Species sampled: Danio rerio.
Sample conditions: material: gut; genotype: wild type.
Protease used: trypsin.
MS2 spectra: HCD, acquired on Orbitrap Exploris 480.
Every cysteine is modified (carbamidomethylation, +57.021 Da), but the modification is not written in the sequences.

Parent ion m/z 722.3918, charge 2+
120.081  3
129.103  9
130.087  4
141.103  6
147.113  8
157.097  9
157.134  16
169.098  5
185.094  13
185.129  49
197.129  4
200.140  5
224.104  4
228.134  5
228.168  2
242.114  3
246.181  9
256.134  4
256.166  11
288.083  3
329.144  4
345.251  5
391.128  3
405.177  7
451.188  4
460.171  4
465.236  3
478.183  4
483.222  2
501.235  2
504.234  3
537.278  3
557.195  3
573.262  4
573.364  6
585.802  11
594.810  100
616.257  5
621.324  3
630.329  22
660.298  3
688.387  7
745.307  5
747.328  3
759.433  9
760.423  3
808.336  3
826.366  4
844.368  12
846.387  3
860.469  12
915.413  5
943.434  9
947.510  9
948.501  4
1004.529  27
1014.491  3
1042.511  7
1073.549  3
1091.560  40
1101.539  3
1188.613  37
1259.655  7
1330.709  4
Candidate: IAAPSGSTADEVVVK
Confidence: firm
Modifications: none; Chemical formula: C62H106N16O23; Calculated monoisotopic mass: 1442.7617 Da; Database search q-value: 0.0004; Organism: Danio rerio; Observed mass: 1442.769 Da; Peptide ends: one end was not made by the enzyme; Order not fixed by the main ion series: I1-A2, E11-V12
Peak assignments:
mz,ion
129.103,y(1)-18
130.087,y(1)-17
141.103,int AP-28
147.113,y(1)
157.097,int PS-28
157.134,a(2)
169.098,int AP
185.094,int PS
185.129,b(2)
224.104,int PSG-18
228.168,a(3)
242.114,int PSG
246.181,y(2)
256.166,b(3)
329.144,int PSGS
345.251,y(3)
501.235,int PSGSTA
537.278,y(11)-18^2
573.364,y(5)
585.802,y(12)-18^2
594.810,y(12)^2
621.324,y(13)-18^2
630.329,y(13)^2
688.387,y(6)
759.433,y(7)
860.469,y(8)
947.510,y(9)
1004.529,y(10)
1073.549,y(11)-18
1091.560,y(11)
1188.613,y(12)
1259.655,y(13)